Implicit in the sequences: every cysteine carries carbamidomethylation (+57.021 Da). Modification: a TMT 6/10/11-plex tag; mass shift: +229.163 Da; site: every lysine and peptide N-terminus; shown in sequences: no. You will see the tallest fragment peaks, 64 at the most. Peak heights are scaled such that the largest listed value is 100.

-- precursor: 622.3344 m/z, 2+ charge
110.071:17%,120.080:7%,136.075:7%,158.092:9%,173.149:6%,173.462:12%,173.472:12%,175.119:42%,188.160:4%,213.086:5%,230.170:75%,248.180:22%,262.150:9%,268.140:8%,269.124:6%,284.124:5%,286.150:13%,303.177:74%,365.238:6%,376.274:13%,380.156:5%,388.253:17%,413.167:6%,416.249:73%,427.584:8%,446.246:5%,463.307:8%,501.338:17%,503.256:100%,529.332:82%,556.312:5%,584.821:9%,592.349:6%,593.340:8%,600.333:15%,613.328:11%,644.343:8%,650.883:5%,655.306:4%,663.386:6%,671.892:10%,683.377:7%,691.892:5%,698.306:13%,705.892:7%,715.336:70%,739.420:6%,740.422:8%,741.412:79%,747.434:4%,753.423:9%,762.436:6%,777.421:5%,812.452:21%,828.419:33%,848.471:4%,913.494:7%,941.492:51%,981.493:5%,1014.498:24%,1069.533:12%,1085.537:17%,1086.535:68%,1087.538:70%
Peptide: WIPDAEQR
Confidence: almost certain, 99%
Elemental formula: C53[13C]4H87N14[15N]O16
Precursor error: -1.4 ppm
Share of listed intensity explained: 62%
Backbone bonds with an ion: 6 of 7
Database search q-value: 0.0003
Protein match: Uncharacterized protein (CTHT_0003030, G0RZI0)
Organism: Chaetomium thermophilum
Measured neutral mass: 1242.654 Da
Order not fixed by the main ion series: P3-D4
Assigned peaks:
110.071:17% = none,120.080:7% = none,136.075:7% = none,158.092:9% = y1-NH3,173.149:6% = none,173.462:12% = none,173.472:12% = none,175.119:42% = y1,188.160:4% = none,213.086:5% = internal PD,230.170:75% = tag ion,248.180:22% = none,262.150:9% = none,268.140:8% = none,269.124:6% = none,284.124:5% = internal PDA,286.150:13% = y2-NH3,303.177:74% = y2,365.238:6% = none,376.274:13% = none,380.156:5% = none,388.253:17% = a1,413.167:6% = internal PDAE,416.249:73% = b1,427.584:8% = none,446.246:5% = none,463.307:8% = none,501.338:17% = a2,503.256:100% = y4,529.332:82% = b2,556.312:5% = none,584.821:9% = none,592.349:6% = none,593.340:8% = none,600.333:15% = none,613.328:11% = p-H2O 2+,644.343:8% = none,650.883:5% = none,655.306:4% = none,663.386:6% = none,671.892:10% = none,683.377:7% = none,691.892:5% = none,698.306:13% = y6-NH3,705.892:7% = none,715.336:70% = y6,739.420:6% = none,740.422:8% = none,741.412:79% = b4,747.434:4% = none,753.423:9% = none,762.436:6% = none,777.421:5% = none,812.452:21% = b5,828.419:33% = y7,848.471:4% = none,913.494:7% = a6,941.492:51% = b6,981.493:5% = none,1014.498:24% = none,1069.533:12% = none,1085.537:17% = none,1086.535:68% = none,1087.538:70% = none

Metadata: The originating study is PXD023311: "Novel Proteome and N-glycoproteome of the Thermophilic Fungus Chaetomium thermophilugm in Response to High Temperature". The sample material stems from Thermochaetoides thermophila. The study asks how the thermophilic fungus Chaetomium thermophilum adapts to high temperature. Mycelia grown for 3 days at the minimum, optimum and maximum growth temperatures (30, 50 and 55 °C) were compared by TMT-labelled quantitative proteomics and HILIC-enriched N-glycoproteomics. Digestion: trypsin. Spectra were acquired by HCD fragmentation; the instrument was Q Exactive Plus.